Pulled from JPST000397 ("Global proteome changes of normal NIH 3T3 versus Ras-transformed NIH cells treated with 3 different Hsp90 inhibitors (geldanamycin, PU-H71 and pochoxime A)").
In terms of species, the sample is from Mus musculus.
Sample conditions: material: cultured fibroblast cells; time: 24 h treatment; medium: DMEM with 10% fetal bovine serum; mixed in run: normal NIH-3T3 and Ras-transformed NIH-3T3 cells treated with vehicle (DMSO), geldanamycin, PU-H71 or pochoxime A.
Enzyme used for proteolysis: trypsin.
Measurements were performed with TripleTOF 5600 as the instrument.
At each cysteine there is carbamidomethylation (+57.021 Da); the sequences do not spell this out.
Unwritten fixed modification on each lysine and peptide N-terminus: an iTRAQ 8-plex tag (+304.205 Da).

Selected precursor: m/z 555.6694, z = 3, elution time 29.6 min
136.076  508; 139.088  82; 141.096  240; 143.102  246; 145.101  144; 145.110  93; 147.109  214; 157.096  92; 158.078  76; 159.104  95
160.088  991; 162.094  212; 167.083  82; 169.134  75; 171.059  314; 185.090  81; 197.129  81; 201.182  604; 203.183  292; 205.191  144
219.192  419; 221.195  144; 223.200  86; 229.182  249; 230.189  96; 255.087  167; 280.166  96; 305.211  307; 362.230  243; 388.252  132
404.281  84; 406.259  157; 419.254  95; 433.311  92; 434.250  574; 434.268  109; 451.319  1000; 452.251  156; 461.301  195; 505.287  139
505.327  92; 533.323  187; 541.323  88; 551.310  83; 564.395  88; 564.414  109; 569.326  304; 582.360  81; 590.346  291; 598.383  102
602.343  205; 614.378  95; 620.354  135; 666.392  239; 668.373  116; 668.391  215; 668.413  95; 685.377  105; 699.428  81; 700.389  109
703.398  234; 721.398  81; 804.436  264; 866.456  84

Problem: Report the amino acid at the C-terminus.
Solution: It is lysine (K).

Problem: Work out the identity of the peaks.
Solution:
| m/z | ion |
|---|---|
| 451.319 | y1 +K |
| 564.395 | y2 +I |
| 362.230 | b1 +G |
| 461.301 | b2 +V |
| 590.346 | b3 +E |
| 804.436 | b5 +VD |
| 433.311 | a2 |
| 305.211 | whole tag |

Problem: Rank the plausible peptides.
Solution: GVEVDPSLIK
Conf.: 99%